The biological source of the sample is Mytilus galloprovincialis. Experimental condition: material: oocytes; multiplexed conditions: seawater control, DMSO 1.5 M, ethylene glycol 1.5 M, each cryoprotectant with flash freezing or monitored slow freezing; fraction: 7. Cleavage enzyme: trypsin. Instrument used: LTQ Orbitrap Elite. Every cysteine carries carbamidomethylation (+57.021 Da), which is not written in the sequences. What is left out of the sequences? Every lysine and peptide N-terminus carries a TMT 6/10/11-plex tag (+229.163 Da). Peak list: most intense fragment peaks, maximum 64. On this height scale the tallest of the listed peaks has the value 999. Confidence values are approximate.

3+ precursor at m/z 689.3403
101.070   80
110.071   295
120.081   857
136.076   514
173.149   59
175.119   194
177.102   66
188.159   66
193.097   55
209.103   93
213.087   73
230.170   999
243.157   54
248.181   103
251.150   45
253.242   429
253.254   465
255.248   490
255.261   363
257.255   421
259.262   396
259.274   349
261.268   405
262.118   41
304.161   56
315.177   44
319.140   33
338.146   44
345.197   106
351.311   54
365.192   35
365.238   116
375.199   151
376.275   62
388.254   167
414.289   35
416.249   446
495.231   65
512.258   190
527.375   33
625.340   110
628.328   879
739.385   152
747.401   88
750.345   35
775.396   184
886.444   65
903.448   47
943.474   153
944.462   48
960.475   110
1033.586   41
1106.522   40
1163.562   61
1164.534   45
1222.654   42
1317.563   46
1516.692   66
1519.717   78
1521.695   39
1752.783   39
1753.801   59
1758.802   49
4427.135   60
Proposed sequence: WPDFQGYGFNLHAER
Probability: 99%
Next best: none
Modifications: only the fixed ones
Calculated mass: 2065.0009 Da
Precursor mass error: -0.9 ppm
Explained intensity: 56%
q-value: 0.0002
Protein: Na(+)/H(+) exchange regulatory cofactor NHE-RF1 (MGAL_10B090183, A0A8B6EU84)
Species: Mytilus galloprovincialis
Order not fixed by the main ion series: P2-D3
Peak identities: 230.17 is intact tag | 628.33 is b3 | 120.08 is immonium F | 136.08 is immonium Y | 416.25 is b1 | 110.07 is immonium H | 175.12 is y1 | 512.26 is y4 | 775.40 is b4 | 388.25 is a1 | 943.47 is y8 | 739.39 is y6 | 375.20 is y3 | 960.48 is b6 | 625.34 is y5 | 209.10 is HA internal | 747.40 is a4 | 101.07 is immonium Q | 213.09 is PD internal | 886.44 is y7 | 495.23 is y4-17 | 1163.56 is y10 | 304.16 is y2 | 903.45 is b5 | 251.15 is LH internal | 338.15 is HAE internal | 262.12 is FN internal | 365.19 is NLH internal | 319.14 is GFN internal